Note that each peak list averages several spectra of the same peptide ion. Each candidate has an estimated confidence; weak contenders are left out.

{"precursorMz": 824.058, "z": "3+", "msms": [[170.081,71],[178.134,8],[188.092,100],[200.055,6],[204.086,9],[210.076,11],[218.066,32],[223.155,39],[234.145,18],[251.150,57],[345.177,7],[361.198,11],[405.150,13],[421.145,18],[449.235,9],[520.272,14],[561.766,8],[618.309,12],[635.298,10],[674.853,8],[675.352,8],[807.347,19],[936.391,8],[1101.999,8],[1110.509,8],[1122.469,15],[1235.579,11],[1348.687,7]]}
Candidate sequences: {"HLQENGDRTAIIWEGDDASQSK": "90%"}
Mods: none; Calculated monoisotopic mass: 2469.1520 Da; Explained intensity: 51%; Organism: Escherichia coli; Residues whose order the peaks leave open: H1-L2, Q3-A10, G15-D16, S19-Q20, S21-K22
Fragment annotation: a2 (223.16), y2 (234.15), b2 (251.15), y3-NH3 (345.18), b3-H2O (361.20), y4 (449.24), y5 (520.27), b10++ (561.77), b11++ (618.31), y6 (635.30), b12++ (674.85), b12++ M+1 (675.35), y8 (807.35), y9 (936.39), y20-NH3++ (1102.00), y20++ (1110.51), y10 (1122.47), parent++ (1235.58), b12 (1348.69)

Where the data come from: This one is from Escherichia coli. Fragmented using HCD.